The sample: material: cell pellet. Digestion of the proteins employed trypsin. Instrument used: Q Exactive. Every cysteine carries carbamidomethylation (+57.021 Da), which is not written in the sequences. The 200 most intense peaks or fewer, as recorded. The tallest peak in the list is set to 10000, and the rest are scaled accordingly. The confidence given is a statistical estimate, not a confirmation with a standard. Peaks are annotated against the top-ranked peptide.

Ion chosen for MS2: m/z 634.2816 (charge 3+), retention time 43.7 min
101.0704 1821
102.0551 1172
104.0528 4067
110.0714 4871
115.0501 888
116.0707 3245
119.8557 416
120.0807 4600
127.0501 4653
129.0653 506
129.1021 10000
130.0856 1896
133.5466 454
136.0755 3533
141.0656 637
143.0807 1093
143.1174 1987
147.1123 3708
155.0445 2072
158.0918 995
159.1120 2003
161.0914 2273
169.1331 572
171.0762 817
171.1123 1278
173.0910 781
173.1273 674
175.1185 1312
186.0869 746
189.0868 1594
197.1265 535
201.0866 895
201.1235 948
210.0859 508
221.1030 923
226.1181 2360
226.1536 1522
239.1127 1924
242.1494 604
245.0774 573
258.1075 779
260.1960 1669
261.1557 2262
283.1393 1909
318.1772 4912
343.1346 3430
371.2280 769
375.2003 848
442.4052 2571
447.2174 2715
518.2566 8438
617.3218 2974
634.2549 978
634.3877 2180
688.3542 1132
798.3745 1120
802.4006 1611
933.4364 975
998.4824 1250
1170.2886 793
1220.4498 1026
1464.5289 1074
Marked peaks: 129.1021: y1-H2O; 518.2566: y5; 318.1772: y3; 110.0714: immonium H; 120.0807: immonium F; 104.0528: immonium M; 147.1123: y1; 136.0755: immonium Y; 617.3218: y6; 447.2174: y4; 261.1557: y2; 155.0445: b2-NH3; 143.1174: internal AV-CO; 239.1127: internal HT; 130.0856: y1-NH3; 802.4006: y8; 171.1123: internal AV; 102.0551: immonium E; 688.3542: y7; 158.0918: internal NA-CO; 933.4364: y9; 221.1030: internal HT-H2O; 201.0866: internal AE; 173.0910: internal AE-CO; 258.1075: internal AEG; 186.0869: internal NA; 242.1494: internal AVA
Plausible peptides: {"GNTYM(+15.99)HTFMNAVAEGNK": 0.80, "GNTYMHTFM(+15.99)NAVAEGNK": 0.15}
From protein: Carbamoyltransferase YgeW (HMPREF9195_00459, A0AA87TH88); Position in protein: 131-147